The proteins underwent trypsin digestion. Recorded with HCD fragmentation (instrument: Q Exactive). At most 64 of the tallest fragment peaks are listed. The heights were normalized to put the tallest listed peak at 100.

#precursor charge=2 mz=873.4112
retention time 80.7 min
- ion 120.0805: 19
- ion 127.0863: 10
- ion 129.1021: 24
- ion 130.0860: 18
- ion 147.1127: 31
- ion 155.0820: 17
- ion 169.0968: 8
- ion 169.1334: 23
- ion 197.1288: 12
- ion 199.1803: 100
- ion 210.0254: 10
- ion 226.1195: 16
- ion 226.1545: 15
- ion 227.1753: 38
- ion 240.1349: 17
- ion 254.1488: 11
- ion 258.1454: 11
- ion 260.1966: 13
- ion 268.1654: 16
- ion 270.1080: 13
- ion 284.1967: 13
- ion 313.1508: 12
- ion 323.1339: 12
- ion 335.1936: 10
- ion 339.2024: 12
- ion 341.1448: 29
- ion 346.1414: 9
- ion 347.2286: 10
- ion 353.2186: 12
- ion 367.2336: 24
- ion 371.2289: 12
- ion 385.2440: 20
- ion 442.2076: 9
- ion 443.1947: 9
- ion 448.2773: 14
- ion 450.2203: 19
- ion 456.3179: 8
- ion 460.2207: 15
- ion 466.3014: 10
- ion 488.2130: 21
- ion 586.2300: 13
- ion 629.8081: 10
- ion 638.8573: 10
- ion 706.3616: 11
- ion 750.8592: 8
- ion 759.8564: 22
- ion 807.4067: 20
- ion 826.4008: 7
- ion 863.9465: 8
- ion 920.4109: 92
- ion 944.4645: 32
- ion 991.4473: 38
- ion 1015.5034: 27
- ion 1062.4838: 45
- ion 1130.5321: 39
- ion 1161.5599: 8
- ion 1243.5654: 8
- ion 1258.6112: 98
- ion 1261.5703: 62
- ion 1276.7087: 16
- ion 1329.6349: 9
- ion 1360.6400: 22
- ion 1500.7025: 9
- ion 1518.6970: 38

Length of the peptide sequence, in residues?
17 residues long.

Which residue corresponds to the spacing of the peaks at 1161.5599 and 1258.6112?
The observed gap, 97.0513, agrees with the residue mass of proline (P), 97.0528.

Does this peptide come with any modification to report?
Yes. Reportable: deamidation on N14.

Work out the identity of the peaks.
[(147.1127, "y1"), (335.1936, "y3"), (450.2203, "y4"), (920.4109, "y8"), (991.4473, "y9"), (1062.4838, "y10"), (1161.5599, "y11"), (1258.6112, "y12"), (629.8081, "y12^2+"), (1329.6349, "y13"), (488.2130, "b5"), (826.4008, "b9"), (129.1021, "y1-H2O"), (130.0860, "y1-NH3"), (460.2207, "a5"), (226.1195, "internal-GPA"), (240.1349, "internal-AAP"), (268.1654, "internal-APV"), (270.1080, "internal-DGP"), (339.2024, "internal-APVA"), (341.1448, "internal-DGPA"), (586.2300, "internal-PQNMN(+0.98)"), (120.0805, "imm F")]

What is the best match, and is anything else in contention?
  FDGPAPVAAPQNMN(+0.98)STK	95%

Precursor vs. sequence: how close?
The mass error is -0.7 ppm, as the calculated m/z is 873.4118.

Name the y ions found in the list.
y1, y3, y4, y8, y9, y10, y11, y12 and y13.